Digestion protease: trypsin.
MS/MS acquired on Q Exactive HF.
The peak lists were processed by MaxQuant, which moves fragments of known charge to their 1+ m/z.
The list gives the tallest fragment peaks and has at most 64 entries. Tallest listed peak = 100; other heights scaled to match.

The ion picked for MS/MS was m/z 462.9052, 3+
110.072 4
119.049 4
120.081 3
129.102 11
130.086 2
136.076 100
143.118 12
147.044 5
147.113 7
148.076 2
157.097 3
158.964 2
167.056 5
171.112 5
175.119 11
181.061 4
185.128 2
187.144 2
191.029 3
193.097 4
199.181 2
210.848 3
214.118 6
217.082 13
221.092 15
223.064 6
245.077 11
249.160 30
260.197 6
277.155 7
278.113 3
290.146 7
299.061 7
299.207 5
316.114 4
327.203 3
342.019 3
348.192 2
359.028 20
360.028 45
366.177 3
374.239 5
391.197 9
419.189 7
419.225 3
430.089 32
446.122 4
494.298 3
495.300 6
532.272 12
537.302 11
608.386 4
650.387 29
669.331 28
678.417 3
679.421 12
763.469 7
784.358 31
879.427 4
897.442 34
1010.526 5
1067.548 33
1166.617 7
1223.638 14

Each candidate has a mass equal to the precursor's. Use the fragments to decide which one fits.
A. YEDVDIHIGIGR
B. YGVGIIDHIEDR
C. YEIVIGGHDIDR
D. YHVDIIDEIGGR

Pick B, YGVGIIDHIEDR.

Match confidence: 0.99
Fragment assignments: {"imm. H": 110.072, "GV-CO internal": 129.102, "imm. Y": 136.076, "GI-CO internal": 143.118, "GV internal": 157.097, "GI internal": 171.112, "y1": 175.119, "a2": 193.097, "GVG internal": 214.118, "ED-CO internal": 217.082, "b2": 221.092, "ED internal": 245.077, "y2": 290.146, "GVGI internal": 327.203, "IDH internal": 366.177, "y3": 419.189, "y4": 532.272, "y5": 669.331, "y6": 784.358, "y7-H2O": 879.427, "y7": 897.442, "y8": 1010.526, "y9": 1067.548, "y10": 1166.617, "y11": 1223.638}